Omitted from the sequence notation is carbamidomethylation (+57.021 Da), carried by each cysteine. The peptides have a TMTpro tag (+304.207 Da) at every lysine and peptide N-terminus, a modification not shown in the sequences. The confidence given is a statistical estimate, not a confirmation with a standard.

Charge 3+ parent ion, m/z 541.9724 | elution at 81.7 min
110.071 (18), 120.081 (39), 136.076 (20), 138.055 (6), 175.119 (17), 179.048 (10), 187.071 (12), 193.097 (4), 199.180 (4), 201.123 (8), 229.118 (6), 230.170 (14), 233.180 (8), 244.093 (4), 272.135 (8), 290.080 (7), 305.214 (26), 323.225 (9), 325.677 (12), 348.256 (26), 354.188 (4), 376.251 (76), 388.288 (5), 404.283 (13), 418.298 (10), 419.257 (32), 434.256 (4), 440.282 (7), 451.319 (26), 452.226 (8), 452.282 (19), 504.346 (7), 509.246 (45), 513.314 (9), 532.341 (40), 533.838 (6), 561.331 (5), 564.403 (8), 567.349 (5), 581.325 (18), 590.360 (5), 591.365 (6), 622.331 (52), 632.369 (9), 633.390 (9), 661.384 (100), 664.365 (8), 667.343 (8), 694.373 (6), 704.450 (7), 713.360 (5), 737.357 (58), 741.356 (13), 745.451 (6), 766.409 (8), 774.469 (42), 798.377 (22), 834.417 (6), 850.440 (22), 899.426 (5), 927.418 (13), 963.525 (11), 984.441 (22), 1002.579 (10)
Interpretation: NLELLDLGYNR (very strong, 99%)
Mods: only the fixed ones
Calculated monoisotopic mass: 1622.8953 Da
Mass error: +0.1 ppm
Explained intensity: 49%
Protein: Leucine-rich repeat transmembrane neuronal protein 3 (Lrrtm3, D3ZAL8)
Protein positions: 182-192
Species: Rattus norvegicus
Order taken from the database: Y9-N10
Peak annotations: imm Y 136.076 | y1 175.119 | internal LD-28 201.123 | internal LD 229.118 | y2-17 272.135 | intact tag 305.214 | b1 419.257 | y3 452.226 | a2 504.346 | y4 509.246 | b2 532.341 | y5 622.331 | a3 633.390 | b3 661.384 | y6 737.357 | b4 774.469 | y7 850.440 | y8 963.525 | b6 1002.579

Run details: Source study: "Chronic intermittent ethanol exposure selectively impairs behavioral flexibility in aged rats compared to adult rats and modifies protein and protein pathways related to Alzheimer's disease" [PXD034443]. Species sampled: Rattus norvegicus. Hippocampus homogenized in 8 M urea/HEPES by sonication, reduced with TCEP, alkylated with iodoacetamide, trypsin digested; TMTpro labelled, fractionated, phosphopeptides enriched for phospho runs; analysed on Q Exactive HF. Sample conditions: material: hippocampus; time: aged (70 weeks old at start); tmt mix: ethanol gavage and water gavage rats; fraction: 17. The digesting enzyme was trypsin. What were the spectra measured on? Q Exactive HF.